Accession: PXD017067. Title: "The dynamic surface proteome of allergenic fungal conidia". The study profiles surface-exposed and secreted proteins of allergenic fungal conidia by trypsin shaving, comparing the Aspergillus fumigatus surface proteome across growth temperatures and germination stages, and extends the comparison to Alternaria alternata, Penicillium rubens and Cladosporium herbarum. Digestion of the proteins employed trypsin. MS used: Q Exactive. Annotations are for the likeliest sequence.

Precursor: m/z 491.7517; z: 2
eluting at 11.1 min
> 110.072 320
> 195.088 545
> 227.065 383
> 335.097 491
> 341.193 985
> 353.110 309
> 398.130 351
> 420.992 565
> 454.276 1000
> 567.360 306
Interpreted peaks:
110.072 H immonium
195.088 internal GH
227.065 b2-H2O+
341.193 y3+
398.130 b4-H2O+
454.276 y4+
567.360 y5+
Rank 1: EDGNILGHK, probability 0.90
Elemental formula: C41H67N13O15
Error: +0.9 ppm
Explained intensity: 74%
Cleavages seen: 3 of 8
Protein match: Green fluorescent protein (GFP, P42212)
Neutral mass: 981.489 Da